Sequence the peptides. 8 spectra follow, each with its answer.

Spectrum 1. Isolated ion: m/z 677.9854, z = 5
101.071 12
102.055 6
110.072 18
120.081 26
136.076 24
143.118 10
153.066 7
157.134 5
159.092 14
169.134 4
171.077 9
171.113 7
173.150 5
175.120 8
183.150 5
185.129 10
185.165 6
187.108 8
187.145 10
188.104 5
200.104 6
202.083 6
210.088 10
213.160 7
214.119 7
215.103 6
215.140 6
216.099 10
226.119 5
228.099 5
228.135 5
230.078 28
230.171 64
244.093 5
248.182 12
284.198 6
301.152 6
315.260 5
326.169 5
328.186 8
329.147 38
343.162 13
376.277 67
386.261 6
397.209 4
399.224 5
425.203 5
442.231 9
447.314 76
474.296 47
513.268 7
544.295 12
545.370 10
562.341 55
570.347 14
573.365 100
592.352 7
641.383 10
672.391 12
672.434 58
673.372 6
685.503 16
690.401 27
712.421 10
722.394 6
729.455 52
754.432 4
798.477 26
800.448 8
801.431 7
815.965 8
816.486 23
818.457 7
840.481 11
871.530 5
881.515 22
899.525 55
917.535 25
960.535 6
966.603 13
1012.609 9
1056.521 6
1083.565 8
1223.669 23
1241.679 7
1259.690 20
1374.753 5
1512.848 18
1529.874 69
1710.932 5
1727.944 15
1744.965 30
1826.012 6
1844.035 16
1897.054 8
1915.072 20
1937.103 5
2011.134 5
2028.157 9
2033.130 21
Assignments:
y1 +K[TMT6plex] 376.277
y2 +A 447.314
y3 +D 562.341
y4 +Q 690.401
y5 +Q 818.457
y7 +AA 960.535
y10 +PK[TMT6plex]D 1529.874
y11^2 +T 815.965
y12 +N 1744.965
y13 +V 1844.035
y14 +A 1915.072
y15 +L 2028.157
b2 +[TMT6plex]-IM 474.296
b3 +V 573.365
b4 +V 672.434
b5 +G 729.455
b6 +S 816.486
b7 +T 917.535
b10 +IND 1259.690
y4-18 672.391
y4-17 673.372
y5-18 800.448
y5-17 801.431
y10-17 1512.848
y12-17 1727.944
y13-18 1826.012
y14-18 1897.054
y15-17 2011.134
b6-18 798.477
b7-18 899.525
b8-18 1012.609
b10-18 1241.679
a1 315.260
a3 545.370
internal AV-28 143.118
internal LA-28 157.134
internal AV 171.113
internal LA 185.129
internal VL-28 185.165
internal DV-28 187.108
internal TI-28 187.145
internal NT-28 188.104
internal AQ 200.104
internal ND-28 202.083
internal VL 213.160
internal VN 214.119
internal DV 215.103
internal TI 215.140
internal NT 216.099
internal IN 228.135
internal ND 230.078
internal QD 244.093
internal VLA 284.198
internal DVL 328.186
internal NDV 329.147
internal IND 343.162
internal DVLA 399.224
internal INDV 442.231
internal PK[TMT6plex]D 570.347
internal PK[TMT6plex]DA 641.383
internal PK[TMT6plex]DAA 712.421
internal PK[TMT6plex]DAAQ 840.481
imm Q 101.071
intact tag 230.171
Candidate sequences:
1) [TMT6plex]-IMVVGSTINDVLAVNTPK[TMT6plex]DAAQQDAK[TMT6plex] - 0.99

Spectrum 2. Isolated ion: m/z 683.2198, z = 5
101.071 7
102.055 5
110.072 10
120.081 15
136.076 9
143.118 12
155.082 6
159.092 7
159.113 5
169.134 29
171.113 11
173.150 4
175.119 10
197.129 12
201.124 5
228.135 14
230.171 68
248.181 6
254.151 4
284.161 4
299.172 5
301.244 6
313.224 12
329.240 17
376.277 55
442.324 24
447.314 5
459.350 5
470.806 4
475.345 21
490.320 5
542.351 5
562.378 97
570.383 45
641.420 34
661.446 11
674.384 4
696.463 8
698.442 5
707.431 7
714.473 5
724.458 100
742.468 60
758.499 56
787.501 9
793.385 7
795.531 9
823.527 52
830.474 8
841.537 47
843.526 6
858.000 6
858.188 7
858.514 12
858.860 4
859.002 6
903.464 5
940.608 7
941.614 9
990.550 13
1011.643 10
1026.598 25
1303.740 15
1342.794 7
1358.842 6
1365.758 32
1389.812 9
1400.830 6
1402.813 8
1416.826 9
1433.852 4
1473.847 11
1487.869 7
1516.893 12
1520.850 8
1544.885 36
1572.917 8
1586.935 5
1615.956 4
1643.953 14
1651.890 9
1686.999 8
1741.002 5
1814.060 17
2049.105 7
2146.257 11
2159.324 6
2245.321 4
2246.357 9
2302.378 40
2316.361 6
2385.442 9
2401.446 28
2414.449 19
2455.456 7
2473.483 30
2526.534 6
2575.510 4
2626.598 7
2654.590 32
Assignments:
y1 +K[TMT6plex] 376.277
y2 +V 475.345
y3 +S 562.378
y4 +V 661.446
y5 +P 758.499
y17 2302.378
y18 +V 2401.446
b1 +[TMT6plex]-V 329.240
b2 +L 442.324
b3 +Q 570.383
b4 +A 641.420
b5 +T 742.468
b6 +V 841.537
b7 +V 940.608
b8 +A 1011.643
b20 2526.534
b21 +Q 2654.590
y19-17 2455.456
b5-18 724.458
b6-18 823.527
a1 301.244
a5 714.473
a21 2626.598
internal VA-28 143.118
internal PV-28 169.134
internal VA 171.113
internal PV 197.129
internal TV 201.124
internal AVG 228.135
internal PVS 284.161
imm Q 101.071
imm E 102.055
intact tag 230.171
Candidate sequences:
1) [TMT6plex]-VLQATVVAVGSGSK[TMT6plex]GK[TMT6plex]GGEIQPVSVK[TMT6plex] - 0.99

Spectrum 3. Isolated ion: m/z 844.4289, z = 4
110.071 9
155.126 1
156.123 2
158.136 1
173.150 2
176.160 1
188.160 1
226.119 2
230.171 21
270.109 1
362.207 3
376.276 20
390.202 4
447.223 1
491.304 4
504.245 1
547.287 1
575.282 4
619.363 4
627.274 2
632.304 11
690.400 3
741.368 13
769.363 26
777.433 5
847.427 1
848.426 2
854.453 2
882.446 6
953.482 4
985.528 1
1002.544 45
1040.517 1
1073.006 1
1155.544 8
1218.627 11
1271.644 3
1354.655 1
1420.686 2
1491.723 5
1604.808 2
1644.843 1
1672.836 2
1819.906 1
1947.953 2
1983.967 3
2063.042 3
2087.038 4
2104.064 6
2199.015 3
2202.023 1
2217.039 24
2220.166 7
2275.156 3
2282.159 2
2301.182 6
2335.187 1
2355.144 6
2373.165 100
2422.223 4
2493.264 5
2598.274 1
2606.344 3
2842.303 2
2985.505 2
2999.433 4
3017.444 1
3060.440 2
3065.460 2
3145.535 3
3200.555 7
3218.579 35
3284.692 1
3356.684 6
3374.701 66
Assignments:
y1 +K[TMT6plex] 376.276
y2 +D 491.304
y3 +Q 619.363
y4 +A 690.400
y5 +S 777.433
y7 +PQ 1002.544
y10 +PGD 1271.644
y15 2220.166
y16 +D 2335.187
y17 +S 2422.223
y18 +A 2493.264
y19 +I 2606.344
y24 2985.505
b1 +[TMT6plex]-C[Carbamidomethyl] 390.202
b2 +G 447.223
b3 +G 504.245
b4 +A 575.282
b5 +G 632.304
b6 +H 769.363
b7 +I 882.446
b8 +A 953.482
b9 +S 1040.517
b10 +D 1155.544
b12 +C[Carbamidomethyl]K[TMT6plex] 1672.836
b13 +F 1819.906
b14 +Q 1947.953
b15 +R 2104.064
b18 +PGD 2373.165
b20 +PQ 2598.274
b24 2999.433
b15-17 2087.038
b18-18 2355.144
a1 362.207
a4 547.287
a6 741.368
a7 854.453
a12 1644.843
parent 3374.701
internal PQ 226.119
internal PGD 270.109
internal PQSAQD 627.274
imm H 110.071
intact tag 230.171
Candidate sequences:
1) [TMT6plex]-C[Carbamidomethyl]GGAGHIASDC[Carbamidomethyl]K[TMT6plex]FQRPGDPQSAQDK[TMT6plex] - 0.99

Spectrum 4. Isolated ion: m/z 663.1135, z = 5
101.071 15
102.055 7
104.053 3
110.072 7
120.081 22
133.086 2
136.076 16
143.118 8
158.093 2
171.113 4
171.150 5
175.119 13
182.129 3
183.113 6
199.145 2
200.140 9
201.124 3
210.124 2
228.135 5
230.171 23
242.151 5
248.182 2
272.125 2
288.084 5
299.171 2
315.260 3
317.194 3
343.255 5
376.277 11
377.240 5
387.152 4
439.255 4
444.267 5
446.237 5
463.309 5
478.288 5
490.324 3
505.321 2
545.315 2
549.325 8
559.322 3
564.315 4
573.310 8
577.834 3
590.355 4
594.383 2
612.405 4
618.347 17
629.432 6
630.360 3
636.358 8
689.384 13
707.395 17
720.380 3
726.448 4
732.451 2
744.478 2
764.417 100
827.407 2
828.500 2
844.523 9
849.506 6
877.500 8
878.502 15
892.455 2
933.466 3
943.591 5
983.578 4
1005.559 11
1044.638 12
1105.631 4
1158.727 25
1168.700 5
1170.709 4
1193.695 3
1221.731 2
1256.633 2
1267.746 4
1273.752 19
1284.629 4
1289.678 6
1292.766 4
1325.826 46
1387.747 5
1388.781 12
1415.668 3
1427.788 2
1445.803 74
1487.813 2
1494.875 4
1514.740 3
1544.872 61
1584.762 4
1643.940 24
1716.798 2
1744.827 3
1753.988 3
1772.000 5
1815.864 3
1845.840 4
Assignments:
y1 +R 175.119
y3 +AA 317.194
y4 +E 446.237
y5 +L 559.322
y6 +A 630.360
y9 +SSE 933.466
b2 +[TMT6plex]-VD 444.267
b3 +E 573.310
b4 +F 720.380
b9 1284.629
b10 +M 1415.668
b11 +V 1514.740
b13 +SD 1716.798
b14 +E 1845.840
y1-17 158.093
a3 545.315
a9 1256.633
imm Q 101.071
imm E 102.055
imm M 104.053
imm H 110.072
imm F 120.081
imm Y 136.076
intact tag 230.171
Candidate sequences:
1) [TMT6plex]-VDEFPLC[Carbamidomethyl]GHMVSDEYEQLSSEALEAAR - 0.90

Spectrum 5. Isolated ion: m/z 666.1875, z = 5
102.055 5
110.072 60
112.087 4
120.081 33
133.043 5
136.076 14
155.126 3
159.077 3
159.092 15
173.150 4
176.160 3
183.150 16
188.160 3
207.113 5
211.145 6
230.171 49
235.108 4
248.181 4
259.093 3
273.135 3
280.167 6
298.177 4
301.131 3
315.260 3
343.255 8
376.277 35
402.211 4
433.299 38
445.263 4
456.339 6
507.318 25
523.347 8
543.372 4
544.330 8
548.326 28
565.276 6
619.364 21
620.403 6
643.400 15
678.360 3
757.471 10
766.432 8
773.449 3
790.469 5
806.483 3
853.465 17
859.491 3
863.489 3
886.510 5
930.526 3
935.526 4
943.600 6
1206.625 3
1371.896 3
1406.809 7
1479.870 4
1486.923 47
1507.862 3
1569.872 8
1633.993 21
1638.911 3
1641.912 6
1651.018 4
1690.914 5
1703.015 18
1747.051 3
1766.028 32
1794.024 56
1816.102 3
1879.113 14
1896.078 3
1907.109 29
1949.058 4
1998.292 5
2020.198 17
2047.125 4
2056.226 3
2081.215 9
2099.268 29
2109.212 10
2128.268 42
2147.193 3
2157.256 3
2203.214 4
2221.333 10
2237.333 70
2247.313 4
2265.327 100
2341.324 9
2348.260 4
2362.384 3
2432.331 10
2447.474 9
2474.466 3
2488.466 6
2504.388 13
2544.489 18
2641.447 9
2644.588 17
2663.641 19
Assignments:
y1 +K[TMT6plex] 376.277
y2 +G 433.299
y3 +D 548.326
y4 +A 619.364
y5 +F 766.432
y6 +S 853.465
b1 +[TMT6plex]-I 343.255
b2 +I 456.339
b3 +S 543.372
b5 +VD 757.471
b6 +E 886.510
b14 2056.226
b18 2474.466
b16-17 2247.313
a1 315.260
internal PLS-18 280.167
internal PLS 298.177
imm E 102.055
imm H 110.072
imm R-17 112.087
imm F 120.081
intact tag 230.171
Candidate sequences:
1) [TMT6plex]-IISVDEIFK[TMT6plex]IERPGAHPLSFADGK[TMT6plex] - 0.99

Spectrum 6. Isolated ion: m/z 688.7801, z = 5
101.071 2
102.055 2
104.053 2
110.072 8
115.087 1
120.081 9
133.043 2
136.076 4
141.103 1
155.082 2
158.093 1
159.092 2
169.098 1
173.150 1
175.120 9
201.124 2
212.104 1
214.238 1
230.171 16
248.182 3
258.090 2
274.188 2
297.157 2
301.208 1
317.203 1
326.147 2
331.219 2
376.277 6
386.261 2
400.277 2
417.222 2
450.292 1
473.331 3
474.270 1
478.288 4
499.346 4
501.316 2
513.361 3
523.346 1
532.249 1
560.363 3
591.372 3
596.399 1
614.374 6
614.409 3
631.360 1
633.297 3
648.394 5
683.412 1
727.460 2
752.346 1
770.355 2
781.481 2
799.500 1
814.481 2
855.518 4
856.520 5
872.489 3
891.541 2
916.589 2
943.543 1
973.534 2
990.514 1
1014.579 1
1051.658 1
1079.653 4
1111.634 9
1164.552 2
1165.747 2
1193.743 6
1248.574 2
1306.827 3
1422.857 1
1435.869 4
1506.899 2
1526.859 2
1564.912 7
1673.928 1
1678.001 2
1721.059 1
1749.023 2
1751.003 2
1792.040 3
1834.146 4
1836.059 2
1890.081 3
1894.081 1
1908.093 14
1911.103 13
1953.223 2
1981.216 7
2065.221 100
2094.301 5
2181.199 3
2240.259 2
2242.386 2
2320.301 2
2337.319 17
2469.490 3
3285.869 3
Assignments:
y1 +R 175.120
y10 1422.857
b1 +[TMT6plex]-T 331.219
b2 +F 478.288
b3 +I 591.372
b4 +G 648.394
b8 973.534
y1-17 158.093
a2 450.292
imm Q 101.071
imm E 102.055
imm M 104.053
imm F 120.081
imm Y 136.076
intact tag 230.171
Candidate sequences:
1) [TMT6plex]-TFIGPGGNMPGYLRPETAQGIFLNFK[TMT6plex]R - 0.90

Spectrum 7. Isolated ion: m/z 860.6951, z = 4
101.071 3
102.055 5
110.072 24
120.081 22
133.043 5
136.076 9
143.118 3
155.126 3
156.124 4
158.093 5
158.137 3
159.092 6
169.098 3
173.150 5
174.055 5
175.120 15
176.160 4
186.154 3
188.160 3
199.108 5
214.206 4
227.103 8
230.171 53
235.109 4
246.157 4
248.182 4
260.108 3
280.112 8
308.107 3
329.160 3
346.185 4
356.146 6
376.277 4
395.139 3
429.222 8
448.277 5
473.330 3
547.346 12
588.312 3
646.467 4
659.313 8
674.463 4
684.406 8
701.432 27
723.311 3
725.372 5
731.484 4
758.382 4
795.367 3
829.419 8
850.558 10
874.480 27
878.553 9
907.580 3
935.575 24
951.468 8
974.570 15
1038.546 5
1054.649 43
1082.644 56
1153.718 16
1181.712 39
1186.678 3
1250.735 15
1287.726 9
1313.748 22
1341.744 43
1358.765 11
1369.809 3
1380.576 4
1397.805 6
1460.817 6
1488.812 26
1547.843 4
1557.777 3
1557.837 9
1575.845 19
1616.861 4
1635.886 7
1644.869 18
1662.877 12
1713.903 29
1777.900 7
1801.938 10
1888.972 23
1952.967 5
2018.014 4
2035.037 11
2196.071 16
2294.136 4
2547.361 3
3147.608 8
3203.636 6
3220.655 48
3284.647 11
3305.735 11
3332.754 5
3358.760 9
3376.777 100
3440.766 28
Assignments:
y1 +R 175.120
y3 +NG 346.185
y6 +TEM[Oxidation] 723.311
y14 1777.900
b2 +[TMT6plex]-SK[TMT6plex] 674.463
b3 +G 731.484
b4 +F 878.553
b5 +G 935.575
b6 +F 1082.644
b7 +V 1181.712
b8 +C[Carbamidomethyl] 1341.744
b9 +F 1488.812
b10 +S 1575.845
b11 +S 1662.877
b13 +PE 1888.972
b14 +E 2018.014
b17 +ATK[TMT6plex] 2547.361
y1-17 158.093
y3-17 329.160
y4-64 429.222
y6-64 659.313
y7-64 758.382
y8-64 829.419
y9-64 1186.678
y10-64 1287.726
y11-64 1358.765
y14-64 1713.903
y17-64 2035.037
y19-64 2294.136
b10-18 1557.837
b11-18 1644.869
a2 646.467
a4 850.558
a5 907.580
a6 1054.649
a7 1153.718
a8 1313.748
a9 1460.817
a10 1547.843
internal PEE 356.146
internal C[Carbamidomethyl]FS 395.139
imm E 102.055
imm F 120.081
imm C(cam) 133.043
intact tag 230.171
Candidate sequences:
1) [TMT6plex]-SK[TMT6plex]GFGFVC[Carbamidomethyl]FSSPEEATK[TMT6plex]AVTEM[Oxidation]NGR - 0.99

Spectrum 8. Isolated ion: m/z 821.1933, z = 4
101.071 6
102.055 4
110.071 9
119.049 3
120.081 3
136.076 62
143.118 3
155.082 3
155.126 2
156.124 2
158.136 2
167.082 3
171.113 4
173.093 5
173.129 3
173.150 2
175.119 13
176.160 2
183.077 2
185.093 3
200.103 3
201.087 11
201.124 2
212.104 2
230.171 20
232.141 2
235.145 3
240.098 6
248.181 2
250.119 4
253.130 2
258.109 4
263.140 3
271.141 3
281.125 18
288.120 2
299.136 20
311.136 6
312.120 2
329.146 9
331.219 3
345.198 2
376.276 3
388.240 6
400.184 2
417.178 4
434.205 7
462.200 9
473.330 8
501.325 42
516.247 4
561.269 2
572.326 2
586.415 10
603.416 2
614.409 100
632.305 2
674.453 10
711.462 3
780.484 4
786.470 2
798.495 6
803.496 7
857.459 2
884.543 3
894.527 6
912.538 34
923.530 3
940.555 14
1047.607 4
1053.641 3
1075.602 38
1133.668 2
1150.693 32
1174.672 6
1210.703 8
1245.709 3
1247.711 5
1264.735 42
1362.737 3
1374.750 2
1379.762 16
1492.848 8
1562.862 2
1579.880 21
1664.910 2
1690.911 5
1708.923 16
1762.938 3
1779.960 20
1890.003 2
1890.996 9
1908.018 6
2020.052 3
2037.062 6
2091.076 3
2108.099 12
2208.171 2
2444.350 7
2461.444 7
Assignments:
y1 +R 175.119
y3 +AK[TMT6plex] 603.416
y4 +A 674.453
y5 +E 803.496
y6 +H 940.555
y7 +L 1053.641
y8 +P 1150.693
y9 +N 1264.735
y10 +D 1379.762
y11 +I 1492.848
y12 +S 1579.880
y13 +E 1708.923
y14 +A 1779.960
y15 +Q 1908.018
y16 +E 2037.062
y17 +A 2108.099
b1 +[TMT6plex]-T 331.219
b2 +G 388.240
b3 +L 501.325
b4 +I 614.409
b5 +P 711.462
b6 +S 798.495
b7 +N 912.538
b8 +Y 1075.602
b9 +V 1174.672
b10 +A 1245.709
b11 +E 1374.750
y5-17 786.470
y6-17 923.530
y8-17 1133.668
y9-17 1247.711
y10-17 1362.737
y12-17 1562.862
y13-18 1690.911
y14-17 1762.938
y15-18 1890.003
y15-17 1890.996
y16-17 2020.052
y17-17 2091.076
b6-18 780.484
b7-18 894.527
a3 473.330
a4 586.415
a7 884.543
a8 1047.607
internal GL-28 143.118
internal PS-18 167.082
internal GL 171.113
internal AE-28 173.093
internal SI-28 173.129
internal AE-18 183.077
internal PS 185.093
internal QA 200.103
internal AE 201.087
internal SI 201.124
internal NP 212.104
internal YV-28 235.145
internal EQ-18 240.098
internal EQ 258.109
internal YV 263.140
internal PSN-18 281.125
internal AES 288.120
internal PSN 299.136
internal AEQ-18 311.136
internal AEQ 329.146
internal AEQA 400.184
internal PSNY 462.200
internal PSNYV 561.269
internal PSNYVA 632.305
imm Q 101.071
imm E 102.055
imm H 110.071
imm Y 136.076
intact tag 230.171
Candidate sequences:
1) [TMT6plex]-TGLIPSNYVAEQAESIDNPLHEAAK[TMT6plex]R - 0.99

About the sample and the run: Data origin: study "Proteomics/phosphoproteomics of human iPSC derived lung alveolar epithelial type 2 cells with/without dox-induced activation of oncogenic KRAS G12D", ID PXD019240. Taxonomy: Homo sapiens. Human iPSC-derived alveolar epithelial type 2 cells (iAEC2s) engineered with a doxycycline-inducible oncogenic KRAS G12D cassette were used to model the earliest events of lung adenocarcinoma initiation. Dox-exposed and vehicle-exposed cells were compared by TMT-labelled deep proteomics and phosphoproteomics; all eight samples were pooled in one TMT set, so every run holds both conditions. Digest: trypsin. Instrument: Q Exactive HF-X. The peak lists were processed by MaxQuant, which moves fragments of known charge to their 1+ m/z.